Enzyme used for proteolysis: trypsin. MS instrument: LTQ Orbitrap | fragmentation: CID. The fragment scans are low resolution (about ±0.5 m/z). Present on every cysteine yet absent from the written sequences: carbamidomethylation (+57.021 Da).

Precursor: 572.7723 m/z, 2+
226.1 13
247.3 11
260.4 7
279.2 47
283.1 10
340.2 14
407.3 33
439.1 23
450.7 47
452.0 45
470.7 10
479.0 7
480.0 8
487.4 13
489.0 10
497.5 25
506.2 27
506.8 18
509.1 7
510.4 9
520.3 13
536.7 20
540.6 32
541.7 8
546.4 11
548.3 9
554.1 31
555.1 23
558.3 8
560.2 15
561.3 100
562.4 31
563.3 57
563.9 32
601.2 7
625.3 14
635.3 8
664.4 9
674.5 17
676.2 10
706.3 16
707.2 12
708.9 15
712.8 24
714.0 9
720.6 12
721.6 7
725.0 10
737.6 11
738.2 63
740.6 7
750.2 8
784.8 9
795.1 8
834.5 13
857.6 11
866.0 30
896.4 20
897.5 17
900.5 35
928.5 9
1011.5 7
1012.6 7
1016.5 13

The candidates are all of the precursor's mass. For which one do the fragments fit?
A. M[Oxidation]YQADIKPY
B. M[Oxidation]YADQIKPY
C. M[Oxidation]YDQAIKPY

A: M[Oxidation]YQADIKPY.

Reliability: 99%
Assignments: b6+ at 738.2, parent-H2O++ at 563.3, y2+ at 279.2, y3+ at 407.3, b3+ at 439.1, y6+ at 706.3, b5+ at 625.3, y4+ at 520.3, y7+ at 834.5, a2+ at 283.1, y5+ at 635.3